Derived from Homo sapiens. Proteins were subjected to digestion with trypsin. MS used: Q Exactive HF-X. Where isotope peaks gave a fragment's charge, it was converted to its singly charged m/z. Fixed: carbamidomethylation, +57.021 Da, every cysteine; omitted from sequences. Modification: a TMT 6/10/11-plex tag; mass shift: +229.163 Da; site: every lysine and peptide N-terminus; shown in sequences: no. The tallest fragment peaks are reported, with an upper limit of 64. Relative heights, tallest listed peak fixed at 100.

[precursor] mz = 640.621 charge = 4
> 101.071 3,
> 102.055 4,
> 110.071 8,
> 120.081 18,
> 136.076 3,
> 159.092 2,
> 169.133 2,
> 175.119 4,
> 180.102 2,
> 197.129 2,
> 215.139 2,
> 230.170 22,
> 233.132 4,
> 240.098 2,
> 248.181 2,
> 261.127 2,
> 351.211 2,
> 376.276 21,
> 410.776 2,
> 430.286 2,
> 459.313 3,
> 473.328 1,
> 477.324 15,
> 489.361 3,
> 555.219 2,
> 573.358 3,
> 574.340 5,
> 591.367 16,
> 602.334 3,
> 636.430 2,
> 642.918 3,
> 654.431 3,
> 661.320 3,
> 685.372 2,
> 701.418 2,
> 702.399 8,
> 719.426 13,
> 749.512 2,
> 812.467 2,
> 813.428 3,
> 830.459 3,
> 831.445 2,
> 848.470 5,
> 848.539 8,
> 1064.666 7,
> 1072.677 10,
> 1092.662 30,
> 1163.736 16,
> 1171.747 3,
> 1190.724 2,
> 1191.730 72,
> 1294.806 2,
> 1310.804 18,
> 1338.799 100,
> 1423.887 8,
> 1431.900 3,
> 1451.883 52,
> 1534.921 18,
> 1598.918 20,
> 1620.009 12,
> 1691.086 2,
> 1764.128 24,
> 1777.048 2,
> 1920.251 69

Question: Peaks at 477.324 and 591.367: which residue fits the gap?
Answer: Peak-to-peak difference 114.043; matches asparagine (N), residue mass 114.043.

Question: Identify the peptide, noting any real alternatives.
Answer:
1. FNKPFVFLM[Oxidation]IEQNTK - 99%

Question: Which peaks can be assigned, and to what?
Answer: 376.28 (y1), 477.32 (y2), 591.37 (y3), 719.43 (y4), 848.47 (y5), 848.54 (b3), 1092.66 (b5), 1191.73 (b6), 1338.80 (b7), 1451.88 (b8), 1598.92 (b9), 459.31 (y2-H2O), 573.36 (y3-H2O), 574.34 (y3-NH3), 701.42 (y4-H2O), 702.40 (y4-NH3), 351.21 (y4-H2O^2), 830.46 (y5-H2O), 831.45 (y5-NH3), 602.33 (y8-H2O^2), 1534.92 (b9-CH4SO), 1777.05 (b11-CH4SO), 1064.67 (a5), 1163.74 (a6), 1310.80 (a7), 1423.89 (a8), 233.13 (int. LM[Oxidation]-CO), 261.13 (int. LM[Oxidation]), 101.07 (Imm-Q), 102.06 (Imm-E), 120.08 (Imm-F), 230.17 (whole tag)

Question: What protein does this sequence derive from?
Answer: Alpha-1-antitrypsin (SERPINA1, P01009), residues 390 to 404.

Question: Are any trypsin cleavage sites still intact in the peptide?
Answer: None present.